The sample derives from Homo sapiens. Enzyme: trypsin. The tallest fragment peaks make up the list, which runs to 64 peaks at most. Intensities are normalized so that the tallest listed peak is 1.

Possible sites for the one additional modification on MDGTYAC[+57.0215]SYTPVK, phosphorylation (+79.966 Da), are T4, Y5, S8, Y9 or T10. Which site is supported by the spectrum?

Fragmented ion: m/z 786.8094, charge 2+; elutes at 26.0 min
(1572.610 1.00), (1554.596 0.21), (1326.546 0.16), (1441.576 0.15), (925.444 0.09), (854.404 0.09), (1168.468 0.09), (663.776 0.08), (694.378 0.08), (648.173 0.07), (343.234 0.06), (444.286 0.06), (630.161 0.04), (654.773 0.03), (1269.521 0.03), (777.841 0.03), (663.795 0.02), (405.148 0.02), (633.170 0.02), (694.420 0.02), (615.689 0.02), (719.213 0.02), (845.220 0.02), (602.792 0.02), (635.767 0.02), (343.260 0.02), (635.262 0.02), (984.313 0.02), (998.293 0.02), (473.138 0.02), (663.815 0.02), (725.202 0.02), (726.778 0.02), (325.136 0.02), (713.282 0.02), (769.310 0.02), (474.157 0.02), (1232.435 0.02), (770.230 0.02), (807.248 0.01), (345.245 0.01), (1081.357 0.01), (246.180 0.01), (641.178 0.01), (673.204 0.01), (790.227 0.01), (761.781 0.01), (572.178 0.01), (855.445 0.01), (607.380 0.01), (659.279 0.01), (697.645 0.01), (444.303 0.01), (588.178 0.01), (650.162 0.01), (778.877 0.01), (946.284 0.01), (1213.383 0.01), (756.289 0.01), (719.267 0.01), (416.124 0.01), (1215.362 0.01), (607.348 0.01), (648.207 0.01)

The site of modification is Y5; the peptide is MDGTY[+79.9663]AC[+57.0215]SYTPVK. The fragment evidence, b4 at 405.148 and y9 at 1168.468, agrees with Y5 but not with T4. Ion evidence (y6 at 694.378, y7 at 854.404 and y8 at 925.444) fits Y5, not S8. Take y6 at 694.378, y7 at 854.404 and y8 at 925.444: this evidence fits Y5 and not Y9.

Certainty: secure
Peak labels: {"246.180": "y2", "343.234": "y3", "405.148": "b4", "416.124": "internal TY[+79.9663]A", "444.286": "y4", "607.348": "y5", "630.161": "b5-H2O", "635.262": "y10(2+)", "635.767": "y10(2+)+i", "648.173": "b5", "654.773": "y11-H2O(2+)", "663.776": "y11(2+)", "694.378": "y6", "719.213": "b6", "854.404": "y7", "925.444": "y8", "1168.468": "y9", "1269.521": "y10", "1326.546": "y11", "1441.576": "y12", "1572.610": "prec"}